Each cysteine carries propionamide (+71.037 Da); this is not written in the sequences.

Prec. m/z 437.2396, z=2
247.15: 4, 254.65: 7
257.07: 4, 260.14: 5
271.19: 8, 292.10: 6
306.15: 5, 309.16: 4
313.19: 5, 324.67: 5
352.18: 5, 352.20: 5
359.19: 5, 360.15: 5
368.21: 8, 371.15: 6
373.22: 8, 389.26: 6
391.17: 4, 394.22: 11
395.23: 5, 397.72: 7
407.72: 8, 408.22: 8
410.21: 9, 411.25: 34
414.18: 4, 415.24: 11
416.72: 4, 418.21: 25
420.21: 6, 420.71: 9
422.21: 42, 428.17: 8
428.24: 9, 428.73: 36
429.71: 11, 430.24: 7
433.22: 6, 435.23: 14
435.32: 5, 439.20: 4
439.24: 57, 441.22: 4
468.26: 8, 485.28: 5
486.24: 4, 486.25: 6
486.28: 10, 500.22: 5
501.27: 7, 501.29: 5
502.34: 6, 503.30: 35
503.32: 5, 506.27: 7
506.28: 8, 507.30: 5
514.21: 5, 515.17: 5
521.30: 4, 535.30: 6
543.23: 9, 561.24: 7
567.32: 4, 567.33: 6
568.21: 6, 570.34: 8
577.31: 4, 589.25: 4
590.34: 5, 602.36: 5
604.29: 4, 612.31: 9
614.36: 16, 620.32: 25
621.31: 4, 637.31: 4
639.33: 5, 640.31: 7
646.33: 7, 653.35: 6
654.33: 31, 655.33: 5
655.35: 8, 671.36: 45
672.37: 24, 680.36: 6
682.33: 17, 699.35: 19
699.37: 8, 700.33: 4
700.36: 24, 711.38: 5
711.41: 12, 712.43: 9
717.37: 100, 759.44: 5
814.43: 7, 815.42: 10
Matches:
#1 RPNAPYR (95%)
Modifications: none; Formula: C38H60N14O10; Theoretical neutral mass: 872.4617 Da; Mass error: +3.4 ppm; Matched intensity: 42%; Cleavages seen: 5 of 6; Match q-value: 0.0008; Protein: 4-aminobutyrate aminotransferase, mitochondrial (ABAT, P80404); Stretches of unproven order: P5-Y6
Assigned peaks: {"y6+": 717.37, "b4+": 439.24, "a6+": 671.36, "b4-NH3+": 422.21, "parent-NH3++": 428.73, "a4+": 411.25, "y3-NH3+": 418.21, "y5+": 620.32, "b6+": 699.35, "b6-NH3+": 682.33, "y3+": 435.23, "parent-H2O++": 428.24, "b3+": 368.21, "y4+": 506.27, "b5-NH3++": 260.14, "y6++": 359.19, "y6-NH3+": 700.33}

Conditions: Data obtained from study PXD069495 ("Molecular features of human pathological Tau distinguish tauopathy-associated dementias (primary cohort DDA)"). Species sampled: Homo sapiens. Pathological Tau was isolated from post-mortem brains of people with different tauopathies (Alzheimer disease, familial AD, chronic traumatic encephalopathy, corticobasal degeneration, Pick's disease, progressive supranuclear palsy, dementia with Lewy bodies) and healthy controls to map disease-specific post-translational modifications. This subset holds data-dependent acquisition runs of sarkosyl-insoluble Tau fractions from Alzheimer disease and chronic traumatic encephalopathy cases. Sample conditions: material: cerebral cortex; clinical group: Alzheimer disease; extract: sarkosyl-insoluble fraction. Protease for the digest: trypsin. Note that the instrument was timsTOF Pro.